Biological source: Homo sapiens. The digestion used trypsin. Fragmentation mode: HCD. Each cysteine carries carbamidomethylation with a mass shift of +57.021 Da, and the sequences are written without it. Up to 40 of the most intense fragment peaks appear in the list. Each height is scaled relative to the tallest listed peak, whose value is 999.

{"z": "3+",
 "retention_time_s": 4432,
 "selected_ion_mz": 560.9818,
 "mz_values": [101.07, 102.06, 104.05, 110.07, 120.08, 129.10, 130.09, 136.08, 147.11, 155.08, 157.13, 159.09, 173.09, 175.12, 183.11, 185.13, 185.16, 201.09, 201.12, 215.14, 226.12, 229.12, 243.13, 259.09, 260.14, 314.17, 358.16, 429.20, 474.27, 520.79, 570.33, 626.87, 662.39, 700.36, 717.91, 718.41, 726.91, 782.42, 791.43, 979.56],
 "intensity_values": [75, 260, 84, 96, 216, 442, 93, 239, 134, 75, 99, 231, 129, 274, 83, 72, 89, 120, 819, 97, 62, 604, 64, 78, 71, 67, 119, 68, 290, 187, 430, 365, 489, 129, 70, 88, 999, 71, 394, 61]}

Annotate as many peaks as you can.
y1 = 175.12, y4 = 474.27, y6 = 700.36, y9++ = 520.79, y10++ = 570.33, y11++ = 626.87, y12++ = 662.39, y13++ = 726.91, y14++ = 791.43, b2 = 229.12, b3 = 358.16, b4 = 429.20, y13-H2O++ = 717.91, y14-H2O++ = 782.42, a2 = 201.12, int(AI-CO) = 157.13, int(EA-CO) = 173.09, int(AI) = 185.13, int(EA) = 201.09, int(EE) = 259.09, int(EAI) = 314.17, Imm-E = 102.06, y13-H2O++ M+1 = 718.41

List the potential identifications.
VEEAIVARLPEPTTR
Estimated probability: 99%